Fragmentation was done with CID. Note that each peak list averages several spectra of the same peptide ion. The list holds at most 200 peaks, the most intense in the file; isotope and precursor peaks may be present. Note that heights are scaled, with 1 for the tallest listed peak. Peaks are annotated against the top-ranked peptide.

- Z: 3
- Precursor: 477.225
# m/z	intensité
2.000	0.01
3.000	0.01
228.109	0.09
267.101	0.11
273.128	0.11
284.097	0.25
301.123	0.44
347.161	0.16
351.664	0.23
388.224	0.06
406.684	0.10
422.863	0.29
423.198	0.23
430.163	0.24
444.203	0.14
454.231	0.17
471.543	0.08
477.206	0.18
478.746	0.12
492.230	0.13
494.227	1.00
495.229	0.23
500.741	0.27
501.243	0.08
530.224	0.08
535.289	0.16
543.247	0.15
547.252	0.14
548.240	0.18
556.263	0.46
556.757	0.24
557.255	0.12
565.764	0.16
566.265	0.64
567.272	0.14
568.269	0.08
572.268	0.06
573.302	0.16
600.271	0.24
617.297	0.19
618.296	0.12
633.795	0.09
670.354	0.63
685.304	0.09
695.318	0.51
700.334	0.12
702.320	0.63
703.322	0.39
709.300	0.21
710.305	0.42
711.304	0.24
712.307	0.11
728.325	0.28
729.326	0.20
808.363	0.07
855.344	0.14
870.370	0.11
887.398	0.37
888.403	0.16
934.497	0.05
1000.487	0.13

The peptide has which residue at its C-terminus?
Arginine, R.

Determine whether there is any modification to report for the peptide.
No, nothing to report.

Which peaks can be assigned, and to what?
y3	347.161
y4	494.227
y6	702.320
y6^2	351.664
y8	887.398
y8^2	444.203
y9	1000.487
y9^2	500.741
y11^2	633.795
y11^3	422.863
b2	301.123
b3	430.163
b4	543.247
b5	600.271
b6	728.325
y5-H2O	547.252
y5-NH3	548.240
y6-NH3	685.304
y7-H2O^2	406.684
y8-NH3	870.370
y9-NH3^2	492.230
y10-H2O^2	556.263
y10-NH3^2	556.757
b6-H2O	710.305
a2	273.128
a5	572.268
a6	700.334
precursor-NH3^3	471.543
internal HE	267.101
y11^3 13C	423.198
y4 13C	495.229
y9^2 13C	501.243
y10-NH3^2 13C	557.255
y6 13C	703.322
b6-H2O 13C	711.304
b6-H2O 13C2	712.307
b6 13C	729.326
y8 13C	888.403

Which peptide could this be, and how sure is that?
YHELGQHAFGDR
Confidence: 99%
Alternatives: none